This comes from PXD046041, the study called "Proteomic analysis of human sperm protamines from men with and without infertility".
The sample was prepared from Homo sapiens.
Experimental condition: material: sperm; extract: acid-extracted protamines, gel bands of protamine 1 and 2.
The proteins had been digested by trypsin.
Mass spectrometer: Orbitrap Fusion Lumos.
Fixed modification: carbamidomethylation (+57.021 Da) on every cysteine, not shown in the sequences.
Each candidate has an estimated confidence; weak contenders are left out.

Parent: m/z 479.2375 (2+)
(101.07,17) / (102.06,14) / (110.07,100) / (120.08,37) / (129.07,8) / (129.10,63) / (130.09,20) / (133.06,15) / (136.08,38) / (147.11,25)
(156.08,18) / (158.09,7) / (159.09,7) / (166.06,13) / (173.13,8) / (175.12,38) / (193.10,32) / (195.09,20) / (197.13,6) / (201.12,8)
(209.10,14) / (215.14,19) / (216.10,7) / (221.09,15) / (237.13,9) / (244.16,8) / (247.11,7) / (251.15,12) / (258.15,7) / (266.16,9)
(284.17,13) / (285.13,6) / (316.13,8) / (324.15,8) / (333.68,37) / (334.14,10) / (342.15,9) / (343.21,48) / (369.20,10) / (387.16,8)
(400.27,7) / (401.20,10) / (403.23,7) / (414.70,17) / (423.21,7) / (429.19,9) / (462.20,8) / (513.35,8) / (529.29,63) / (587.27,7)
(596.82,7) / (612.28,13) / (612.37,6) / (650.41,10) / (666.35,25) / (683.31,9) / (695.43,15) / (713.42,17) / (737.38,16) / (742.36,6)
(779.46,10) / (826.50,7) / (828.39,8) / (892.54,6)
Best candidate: GYAHWPAR, 98%
Modifications: none
Formula: C45H60N14O10
Calculated mass: 956.4617 Da
Precursor error: -1.3 ppm
Intensity explained: 45%
Species: Homo sapiens
Neutral mass: 956.460 Da
Residues the ladder does not order: G1-Y2, P6-A7
Interpreted peaks: H immonium at 110.07; y_4 at 529.29; y_3 at 343.21; y_1 at 175.12; Y immonium at 136.08; y_5^2 at 333.68; a_2 at 193.10; y_5 at 666.35; y_6 at 737.38; b_2 at 221.09; AH internal at 209.10; y_6^2 at 369.20; a_4 at 401.20; b_4 at 429.19; HW internal at 324.15; W immonium at 159.09; y_1-17 at 158.09